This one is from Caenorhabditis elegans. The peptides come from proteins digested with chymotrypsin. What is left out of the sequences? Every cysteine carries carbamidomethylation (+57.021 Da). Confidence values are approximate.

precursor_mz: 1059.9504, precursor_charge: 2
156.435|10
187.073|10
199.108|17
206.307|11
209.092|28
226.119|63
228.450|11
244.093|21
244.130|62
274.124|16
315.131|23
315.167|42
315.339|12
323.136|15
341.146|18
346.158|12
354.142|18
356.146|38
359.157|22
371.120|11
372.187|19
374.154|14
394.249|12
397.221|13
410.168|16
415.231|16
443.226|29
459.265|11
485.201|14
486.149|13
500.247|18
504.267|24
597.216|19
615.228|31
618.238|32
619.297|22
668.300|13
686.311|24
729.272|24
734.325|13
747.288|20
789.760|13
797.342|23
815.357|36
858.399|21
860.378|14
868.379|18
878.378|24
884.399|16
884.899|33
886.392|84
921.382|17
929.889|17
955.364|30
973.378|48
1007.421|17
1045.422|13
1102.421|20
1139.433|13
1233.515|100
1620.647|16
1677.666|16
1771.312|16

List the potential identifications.
KDAGAGGEEAPEEGSDDKDEL
Reliability: 0.95

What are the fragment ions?
504.267 is y4, 619.297 is y5, 734.325 is y6, 878.378 is y8, 1007.421 is y9, 1233.515 is y11, 244.130 is b2, 315.167 is b3, 372.187 is b4, 443.226 is b5, 500.247 is b6, 686.311 is b8, 815.357 is b9, 886.392 is b10, 929.889 is b19++, 226.119 is b2-H2O, 668.300 is b8-H2O, 797.342 is b9-H2O, 868.379 is b10-H2O, 415.231 is a5, 858.399 is a10, 187.073 is DA internal, 244.093 is DAG internal, 315.131 is DAGA internal, 356.146 is PEE internal, 359.157 is DDK internal, 615.228 is PEEGSD internal

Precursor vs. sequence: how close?
From the calculated m/z, 1059.9509, an error of -0.5 ppm follows.

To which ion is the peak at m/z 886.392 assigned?
m/z 886.392 is labelled b10, which refers to the first 10 residues (KDAGAGGEEA), charge 1+.

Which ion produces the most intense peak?
The peak at m/z 1233.515 belongs to y11, i.e. the last 11 residues (PEEGSDDKDEL), charge 1+.